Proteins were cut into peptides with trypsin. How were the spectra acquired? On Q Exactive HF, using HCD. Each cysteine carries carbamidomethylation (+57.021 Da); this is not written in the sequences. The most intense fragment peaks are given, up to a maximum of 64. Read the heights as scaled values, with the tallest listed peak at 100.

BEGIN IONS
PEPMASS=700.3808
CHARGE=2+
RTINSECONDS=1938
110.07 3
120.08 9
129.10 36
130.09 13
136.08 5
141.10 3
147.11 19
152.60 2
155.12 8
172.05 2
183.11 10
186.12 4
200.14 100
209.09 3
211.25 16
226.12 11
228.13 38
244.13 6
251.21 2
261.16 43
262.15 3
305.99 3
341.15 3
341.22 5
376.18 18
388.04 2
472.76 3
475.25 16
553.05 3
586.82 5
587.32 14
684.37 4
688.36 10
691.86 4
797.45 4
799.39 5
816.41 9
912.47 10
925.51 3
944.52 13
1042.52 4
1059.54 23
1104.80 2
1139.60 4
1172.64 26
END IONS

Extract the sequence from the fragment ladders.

A precursor at m/z 700.3808 with charge 2+ means a neutral mass of 1398.747 Da.

Start at 19.018 (water plus a proton) and follow the y series from the C-terminus:
y1 147.11: +128.09 = K
y2 261.16: +114.05 = N
y3 376.18: +115.02 = D
y4 475.25: +99.07 = V
y6 688.36: +213.11 = a gap, perhaps G + R, or N + V
y7 816.41: +128.05 = Q
y8 944.52: +128.11 = K
y9 1059.54: +115.02 = D
y10 1172.64: +113.10 = L/I
Final y -> MH+: 227.11 = a gap, perhaps L/I + N, or Q + V

For the b series, read from the N-terminus and start from a proton (1.007):
b2 228.13: +227.12 = a gap, perhaps A + R, or L/I + N, or Q + V
b3 341.22: +113.09 = L/I
b(n) 925.51: +584.29 = an unassigned stretch
b(n) 1139.60: +214.09 = a gap, perhaps D + V
From the final b ion to the whole peptide (MH+ minus water): 242.14 = a gap, perhaps E + L/I, or K + N

Sequence with mass gaps: [227.12 Da]LDKQ[213.11 Da]VDNK. Mass does not tell L from I, so L stands for either.

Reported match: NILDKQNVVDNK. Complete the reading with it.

NI weighs 227.127, for the gap of 227.12.
NV weighs 213.111, for the gap of 213.11.
The peptide's calculated mass is 1398.747 Da.

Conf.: 99%
Annotation:
y1	147.11
y2	261.16
y3	376.18
y4	475.25
y6	688.36
y7	816.41
y8	944.52
y8^2	472.76
y9	1059.54
y10	1172.64
y10^2	586.82
b2	228.13
b3	341.22
b8	925.51
b10	1139.60
y1-18	129.10
y1-17	130.09
y2-17	244.13
y7-17	799.39
y9-17	1042.52
a2	200.14
parent-17^2	691.86